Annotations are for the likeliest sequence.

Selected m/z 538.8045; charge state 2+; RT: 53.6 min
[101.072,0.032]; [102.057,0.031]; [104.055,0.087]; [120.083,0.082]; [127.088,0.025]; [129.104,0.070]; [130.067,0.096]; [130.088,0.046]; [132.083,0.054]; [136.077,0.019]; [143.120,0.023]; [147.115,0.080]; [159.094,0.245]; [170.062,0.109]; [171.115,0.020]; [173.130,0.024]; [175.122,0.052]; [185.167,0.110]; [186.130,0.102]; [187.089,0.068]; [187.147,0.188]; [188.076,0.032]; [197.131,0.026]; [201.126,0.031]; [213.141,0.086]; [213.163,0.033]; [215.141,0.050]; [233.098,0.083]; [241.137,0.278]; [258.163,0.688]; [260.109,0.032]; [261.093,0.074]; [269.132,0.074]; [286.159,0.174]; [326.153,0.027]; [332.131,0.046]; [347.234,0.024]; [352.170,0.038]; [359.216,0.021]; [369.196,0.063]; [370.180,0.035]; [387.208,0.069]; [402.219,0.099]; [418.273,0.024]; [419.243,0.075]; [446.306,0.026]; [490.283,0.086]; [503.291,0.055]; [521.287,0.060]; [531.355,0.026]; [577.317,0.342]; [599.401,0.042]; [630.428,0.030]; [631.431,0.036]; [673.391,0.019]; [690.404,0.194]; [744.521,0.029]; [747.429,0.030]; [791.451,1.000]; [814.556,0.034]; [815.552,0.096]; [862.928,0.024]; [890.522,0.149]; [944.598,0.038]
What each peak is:
ion	m/z
y7	791.451
a2	258.163
y5	577.317
Imm-W	159.094
y6	690.404
internal TI-CO	187.147
b2	286.159
y8	890.522
y3-NH3	402.219
y4	490.283
Imm-F	120.083
y3	419.243
b3	387.208
b3-H2O	369.196
y1	175.122
internal TI	215.141
internal VT	201.126
internal TI-H2O	197.131
internal VT-CO	173.130
a3	359.216
Putative peptide: WVTISAPFR, 99%
Chemical formula: C52H77N13O12; Precursor mass error: +12.0 ppm; Bonds covered: 7 of 8
Likely interfering peptide: MEALVLTGIK, 2+, precursor 537.82. Ions: y1 147.115, b2 261.093, b3 332.131, y4 418.273, y5 531.355, y6 630.428

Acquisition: For digestion, trypsin was used. Instrument: Q Exactive HF-X (fragmentation by HCD).